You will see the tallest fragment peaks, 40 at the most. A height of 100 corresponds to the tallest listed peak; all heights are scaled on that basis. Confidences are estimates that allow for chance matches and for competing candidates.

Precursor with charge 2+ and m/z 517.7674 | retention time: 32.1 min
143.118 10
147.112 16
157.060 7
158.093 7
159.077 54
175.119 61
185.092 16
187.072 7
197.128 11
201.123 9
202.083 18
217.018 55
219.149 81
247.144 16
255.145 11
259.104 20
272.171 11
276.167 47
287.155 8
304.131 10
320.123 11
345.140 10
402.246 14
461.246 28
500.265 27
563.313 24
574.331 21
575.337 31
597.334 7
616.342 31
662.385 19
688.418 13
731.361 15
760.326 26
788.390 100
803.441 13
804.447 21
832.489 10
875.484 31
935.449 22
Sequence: VFGDVDQVR
Confidence in the match: confident
Not ruled out: none close
Elemental formula: C45H71N13O15 | Precursor error: +1.0 ppm | Explained intensity: 38% | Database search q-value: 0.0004 | From protein: Olfactomedin like 2A (OLFML2A, A0A3Q1M5N9) | Neutral mass: 1033.520 Da | Residues the ladder does not order: V5-D6, Q7-V8
Annotation:
143.118 10 unknown
147.112 16 unknown
157.060 7 unknown
158.093 7 y1-NH3+
159.077 54 unknown
175.119 61 y1+
185.092 16 unknown
187.072 7 unknown
197.128 11 unknown
201.123 9 unknown
202.083 18 unknown
217.018 55 unknown
219.149 81 a2+
247.144 16 b2+
255.145 11 unknown
259.104 20 unknown
272.171 11 unknown
276.167 47 unknown
287.155 8 unknown
304.131 10 unknown
320.123 11 internal FGD
345.140 10 unknown
402.246 14 y3+
461.246 28 unknown
500.265 27 unknown
563.313 24 unknown
574.331 21 unknown
575.337 31 unknown
597.334 7 unknown
616.342 31 y5+
662.385 19 unknown
688.418 13 unknown
731.361 15 y6+
760.326 26 unknown
788.390 100 y7+
803.441 13 unknown
804.447 21 unknown
832.489 10 unknown
875.484 31 unknown
935.449 22 y8+

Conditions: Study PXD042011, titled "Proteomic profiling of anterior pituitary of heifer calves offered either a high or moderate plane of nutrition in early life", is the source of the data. The biological material was derived from Bos taurus. Frozen pituitary tissue was bead-homogenised and the protein extracted, then digested with the PreOmics iST kit. Label-free LC-MS/MS used an M-Class UPLC coupled to a Q Exactive HF-X in random order. Proteins were quantified with MaxQuant. The sample: material: anterior pituitary; time: 21 weeks of age. Peptides were generated by digestion with trypsin. Note that fragmentation was by HCD.